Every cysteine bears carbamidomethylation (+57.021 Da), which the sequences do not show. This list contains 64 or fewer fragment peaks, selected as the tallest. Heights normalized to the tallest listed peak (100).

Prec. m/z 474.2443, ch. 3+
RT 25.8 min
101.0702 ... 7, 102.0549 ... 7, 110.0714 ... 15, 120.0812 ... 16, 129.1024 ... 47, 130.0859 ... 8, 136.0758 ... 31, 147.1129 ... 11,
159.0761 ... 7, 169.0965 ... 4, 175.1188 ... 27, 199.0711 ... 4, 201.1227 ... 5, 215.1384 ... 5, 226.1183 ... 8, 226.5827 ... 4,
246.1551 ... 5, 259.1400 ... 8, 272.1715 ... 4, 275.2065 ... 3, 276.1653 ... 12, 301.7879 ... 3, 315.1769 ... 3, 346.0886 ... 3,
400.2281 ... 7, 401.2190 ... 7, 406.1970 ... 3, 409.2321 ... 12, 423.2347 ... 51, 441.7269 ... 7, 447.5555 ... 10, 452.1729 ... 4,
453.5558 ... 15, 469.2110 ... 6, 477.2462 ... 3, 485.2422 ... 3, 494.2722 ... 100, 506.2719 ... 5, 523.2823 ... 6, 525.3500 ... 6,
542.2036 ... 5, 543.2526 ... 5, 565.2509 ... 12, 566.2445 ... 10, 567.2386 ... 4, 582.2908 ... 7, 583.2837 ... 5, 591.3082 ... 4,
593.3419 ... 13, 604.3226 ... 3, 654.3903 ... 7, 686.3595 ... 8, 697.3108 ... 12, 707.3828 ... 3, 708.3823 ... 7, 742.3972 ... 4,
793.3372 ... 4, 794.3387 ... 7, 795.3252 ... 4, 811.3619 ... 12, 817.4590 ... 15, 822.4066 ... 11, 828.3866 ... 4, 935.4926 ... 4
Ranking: {"QDNKIDNVAFTR": "near certain"}
Elemental formula: C60H97N19O21
Calculated monoisotopic mass: 1419.7106 Da
Explained intensity: 44%
Bonds covered: 8 of 11
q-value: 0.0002
Stretches of unproven order: Q1-K4
Explained peaks:
494.2722,y4
423.2347,y3
175.1188,y1
120.0812,imm(F)
593.3419,y5
697.3108,b6-NH3
811.3619,b7-NH3
276.1653,y2
822.4066,y7
259.1400,y2-NH3
582.2908,b5-NH3
101.0702,a1
935.4926,y8
828.3866,b7
707.3828,y6
477.2462,y4-NH3

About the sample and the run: Sample species: Sordaria macrospora. The digesting enzyme was trypsin.